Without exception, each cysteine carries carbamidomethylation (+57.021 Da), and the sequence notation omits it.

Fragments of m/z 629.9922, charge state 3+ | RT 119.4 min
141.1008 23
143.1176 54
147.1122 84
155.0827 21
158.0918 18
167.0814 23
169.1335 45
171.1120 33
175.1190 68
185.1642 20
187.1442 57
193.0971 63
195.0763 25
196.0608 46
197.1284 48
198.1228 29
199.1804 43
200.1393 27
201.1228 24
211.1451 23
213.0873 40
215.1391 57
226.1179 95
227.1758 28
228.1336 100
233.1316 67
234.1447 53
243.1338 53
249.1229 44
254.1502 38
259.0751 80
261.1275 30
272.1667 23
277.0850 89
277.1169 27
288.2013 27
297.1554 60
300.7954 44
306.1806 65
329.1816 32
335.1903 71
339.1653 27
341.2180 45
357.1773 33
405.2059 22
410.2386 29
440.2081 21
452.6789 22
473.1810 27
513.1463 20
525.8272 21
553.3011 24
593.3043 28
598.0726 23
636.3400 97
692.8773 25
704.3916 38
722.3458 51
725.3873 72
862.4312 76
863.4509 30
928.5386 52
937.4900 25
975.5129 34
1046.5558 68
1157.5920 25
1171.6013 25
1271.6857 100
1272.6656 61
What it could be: {"GGLEM[Oxidation]LPQALHNYLTSK": "99%"}
Modified residues: oxidation on M5
Theoretical neutral mass: 1886.9560 Da
Error: -0.7 ppm
Bond coverage: 11 of 16
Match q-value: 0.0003
Protein match: Amine oxidase (Ppox, D3ZVN7)
Residues: 242-258
Precursor neutral mass: 1886.955 Da
Order not fixed by the main ion series: G1-L3, P7-Q8, N12-L14
Labelled peaks:
1271.6857	y11
228.1336	b3
636.3400	y11^2+
147.1122	y1
862.4312	y7
725.3873	y6
335.1903	y3
1046.5558	y9
297.1554	PQA internal
234.1447	y2
975.5129	y8
357.1773	b4
329.1816	a4
410.2386	LPQA internal
339.1653	b4-18
200.1393	a3
692.8773	y12^2+
1157.5920	y10-17

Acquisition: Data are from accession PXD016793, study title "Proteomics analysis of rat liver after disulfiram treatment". The material is from Rattus norvegicus. The sample: strain: Sprague-Dawley; material: liver; treatment: none (standard diet alone); dose: 0 mg/kg body weight; medium: standard diet; time: 12 weeks. Protease: trypsin. Setup: Q Exactive, HCD.